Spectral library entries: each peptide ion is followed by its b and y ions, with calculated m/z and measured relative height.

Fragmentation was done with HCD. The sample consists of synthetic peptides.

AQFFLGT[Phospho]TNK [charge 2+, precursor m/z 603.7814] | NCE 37
147.113 240 y1
200.103 999 b2
261.156 190 y2
347.171 200 b3
362.203 180 y3
600.239 40 y5
713.323 80 y6
860.391 70 y7
1007.460 90 y8

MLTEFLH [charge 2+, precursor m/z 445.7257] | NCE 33
156.077 999 y1
245.132 130 b2
269.161 310 y2
346.180 10 b3
416.229 170 y3
545.272 110 y4
646.320 440 y5
759.404 130 y6

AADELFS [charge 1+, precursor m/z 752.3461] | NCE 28
143.081 20 b2
253.118 60 y2
258.108 180 b3
366.202 50 y3
387.151 549 b4
495.245 20 y4
500.235 999 b5
610.272 10 y5
647.304 480 b6

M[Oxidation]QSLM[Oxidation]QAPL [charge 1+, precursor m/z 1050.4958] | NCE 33
229.155 180 y2
276.101 999 b2
300.192 40 y3
363.133 370 b3
476.217 470 b4
575.286 30 y5
623.253 320 b5
751.311 200 b6
822.348 300 b7

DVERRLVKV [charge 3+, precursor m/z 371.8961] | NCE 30
118.086 250 y1
215.103 90 b2
246.181 60 y2
328.677 270 b5++
385.219 260 b6++
385.772 210 y6++
434.754 410 b7++
450.293 350 y7++
498.801 999 b8++
656.347 20 b5